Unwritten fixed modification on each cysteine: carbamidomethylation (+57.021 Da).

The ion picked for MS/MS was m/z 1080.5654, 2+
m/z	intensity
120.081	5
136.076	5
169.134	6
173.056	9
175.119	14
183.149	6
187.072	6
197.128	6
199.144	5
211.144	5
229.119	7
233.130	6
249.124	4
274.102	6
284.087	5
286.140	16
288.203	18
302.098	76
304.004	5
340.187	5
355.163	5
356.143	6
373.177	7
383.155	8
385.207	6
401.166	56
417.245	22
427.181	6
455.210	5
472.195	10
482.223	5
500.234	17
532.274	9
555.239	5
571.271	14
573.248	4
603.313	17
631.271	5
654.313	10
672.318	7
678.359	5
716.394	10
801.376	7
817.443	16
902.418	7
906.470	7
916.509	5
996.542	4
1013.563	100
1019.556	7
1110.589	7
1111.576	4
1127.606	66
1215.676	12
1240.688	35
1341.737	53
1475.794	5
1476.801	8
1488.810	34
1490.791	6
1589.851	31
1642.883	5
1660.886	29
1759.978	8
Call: N[Deamidated]GEVVATFTLNPVTLADEIR
P(correct): 99%
Modified residues: deamidation on N1
Precursor error: +2.4 ppm
Explained intensity: 83%
Bond coverage: 18 of 19
Source protein: Aconitate hydratase B (acnB, A0AAI8QH17)
Residues: 321-340
Species: Helicobacter cinaedi
Order taken from the database: N1-G2
What each peak is: imm(F) 120.081, internal PV-CO 169.134, b2 173.056, y1 175.119, internal GE 187.072, internal PV 197.128, internal VV 199.144, internal EV 229.119, internal TF 249.124, a3 274.102, b3-H2O 284.087, internal GEV 286.140, y2 288.203, b3 302.098, b4-H2O 383.155, internal GEVV 385.207, b4 401.166, y3 417.245, b5-H2O 482.223, b5 500.234, y4 532.274, b6 571.271, y5 603.313, b7-H2O 654.313, b7 672.318, y6 716.394, b8-H2O 801.376, y7 817.443, b9-H2O 902.418, y8 916.509, y9-NH3 996.542, y9 1013.563, y10 1127.606, y11 1240.688, y12 1341.737, y13 1488.810, y14 1589.851, y15-H2O 1642.883, y15 1660.886

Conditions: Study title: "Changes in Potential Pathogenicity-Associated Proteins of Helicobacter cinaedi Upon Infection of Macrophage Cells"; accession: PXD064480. Sample organism: Helicobacter cinaedi CCUG 18818 = ATCC BAA-847. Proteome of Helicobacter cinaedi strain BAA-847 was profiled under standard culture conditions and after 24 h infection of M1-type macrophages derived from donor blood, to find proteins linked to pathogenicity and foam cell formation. Sample conditions: strain: ATCC BAA-847. Enzyme used for proteolysis: trypsin. The mass spectrometer used for acquisition was Q Exactive HF.